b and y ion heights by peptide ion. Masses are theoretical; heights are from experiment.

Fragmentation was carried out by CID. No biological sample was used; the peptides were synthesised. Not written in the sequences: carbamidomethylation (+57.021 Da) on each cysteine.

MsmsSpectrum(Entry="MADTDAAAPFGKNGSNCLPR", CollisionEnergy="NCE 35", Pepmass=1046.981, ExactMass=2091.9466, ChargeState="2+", mz=[385.256, 534.186, 545.286, 605.224, 659.329, 674.304, 676.261, 709.354, 744.872, 746.361, 747.298, 780.391, 803.383, 837.904, 888.428, 917.426, 991.419, 1102.542, 1249.611, 1290.578, 1346.663, 1347.600, 1417.700, 1488.738], RelativeIntensity=[200, 100, 300, 200, 400, 1100, 500, 800, 500, 200, 800, 3100, 700, 300, 2700, 1400, 100, 700, 200, 100, 5297, 9999, 1100, 400], annotation=["y3", "b5", "y4", "b6", "y5", "b14(2+)", "b7", "y13(2+)", "y14(2+)", "y6", "b8", "y15(2+)", "y7", "y16(2+)", "y17(2+)", "y8", "b10", "y10", "y11", "b13", "y12", "b14", "y13", "y14"])

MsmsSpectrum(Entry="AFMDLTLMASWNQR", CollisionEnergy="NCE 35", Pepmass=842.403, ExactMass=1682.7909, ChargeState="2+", mz=[303.178, 417.220, 465.180, 503.250, 553.774, 578.264, 603.300, 610.316, 667.830, 679.312, 690.332, 733.350, 761.369, 792.396, 806.884, 892.409, 923.437, 994.474, 1005.493, 1081.506, 1106.541, 1219.625, 1267.585, 1334.652, 1381.628, 1509.687], RelativeIntensity=[588, 4118, 471, 118, 235, 823, 4941, 588, 471, 1059, 9999, 941, 8114, 4824, 2588, 6352, 3530, 5766, 2824, 1882, 2470, 353, 1059, 588, 706, 1059], annotation=["y2", "y3", "b4", "y8(2+)", "y9(2+)", "b5", "y4", "y10(2+)", "y11(2+)", "b6", "y5", "y12(2+)", "y6", "b7", "y13(2+)", "y7", "b8", "b9", "y8", "b10", "y9", "y10", "b11", "y11", "b12", "b13"])

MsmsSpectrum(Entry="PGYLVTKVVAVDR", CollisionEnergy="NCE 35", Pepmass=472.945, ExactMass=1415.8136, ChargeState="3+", mz=[155.081, 175.119, 230.629, 280.164, 290.146, 318.145, 329.698, 380.224, 389.214, 393.745, 429.758, 431.229, 444.269, 460.251, 479.292, 493.803, 514.811, 530.297, 550.345, 559.320, 564.345, 621.858, 631.345, 658.388, 660.388, 759.440, 786.483, 858.508, 887.531], RelativeIntensity=[625, 1500, 875, 375, 625, 1250, 875, 500, 2375, 875, 3125, 1999, 1125, 7748, 625, 2500, 375, 3125, 1875, 9999, 375, 750, 5248, 5375, 4875, 2500, 375, 750, 375], annotation=["b2", "y1", "y4(2+)", "y5(2+)", "y2", "b3", "y6(2+)", "b7(2+)", "y3", "y7(2+)", "b8(2+)", "b4", "y8(2+)", "y4", "b9(2+)", "y9(2+)", "b10(2+)", "b5", "y10(2+)", "y5", "b11(2+)", "b12(2+)", "b6", "y6", "y12(2+)", "b7", "y7", "b8", "y8"])

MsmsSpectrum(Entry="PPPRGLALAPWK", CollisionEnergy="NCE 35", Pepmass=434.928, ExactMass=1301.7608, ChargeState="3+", mz=[147.113, 195.113, 309.690, 333.192, 345.208, 401.750, 428.258, 430.245, 485.795, 501.282, 554.835, 578.835, 603.361, 614.366, 873.531], RelativeIntensity=[200, 100, 100, 100, 200, 200, 200, 200, 700, 200, 2199, 700, 9999, 100, 400], annotation=["y1", "b2", "b6(2+)", "y2", "b7(2+)", "b8(2+)", "y8(2+)", "y3", "b10(2+)", "y4", "y10(2+)", "b11(2+)", "y11(2+)", "y5", "b9"])

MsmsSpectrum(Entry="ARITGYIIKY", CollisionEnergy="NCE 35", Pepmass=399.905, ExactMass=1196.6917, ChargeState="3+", mz=[155.592, 182.081, 212.134, 250.153, 268.676, 310.176, 331.685, 341.230, 350.207, 378.718, 388.227, 423.260, 442.277, 444.769, 485.784, 499.299, 508.816, 536.344, 563.835, 662.362, 699.408, 775.446, 888.530], RelativeIntensity=[100, 700, 600, 100, 6000, 2800, 6801, 200, 1800, 200, 8197, 9999, 300, 1500, 400, 1000, 1100, 5097, 200, 5200, 100, 400, 500], annotation=["y2(2+)", "y1", "y3(2+)", "b5(2+)", "y4(2+)", "y2", "b6(2+)", "b3", "y5(2+)", "y6(2+)", "b7(2+)", "y3", "b4", "b8(2+)", "y8(2+)", "b5", "b9(2+)", "y4", "y9(2+)", "b6", "y5", "b7", "b8"])

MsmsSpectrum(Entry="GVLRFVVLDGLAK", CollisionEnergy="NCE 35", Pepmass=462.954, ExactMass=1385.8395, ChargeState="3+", mz=[147.113, 157.097, 218.150, 287.179, 308.687, 331.234, 336.713, 358.221, 386.247, 388.255, 407.755, 426.282, 442.789, 481.289, 500.303, 503.282, 528.814, 559.340, 573.351, 585.356, 615.882, 616.366, 620.874, 665.416, 672.419, 715.435, 771.488, 814.503], RelativeIntensity=[349, 349, 349, 465, 1512, 233, 4883, 7790, 9999, 1745, 3256, 1395, 7092, 349, 2094, 4883, 814, 233, 6161, 2325, 581, 8954, 3024, 1163, 7444, 5116, 2558, 465], annotation=["y1", "b2", "y2", "b5(2+)", "y6(2+)", "y3", "b6(2+)", "y7(2+)", "b7(2+)", "y4", "y8(2+)", "b4", "b8(2+)", "y9(2+)", "b9(2+)", "y5", "b10(2+)", "y10(2+)", "b5", "b11(2+)", "y11(2+)", "y6", "b12(2+)", "y12(2+)", "b6", "y7", "b7", "y8"])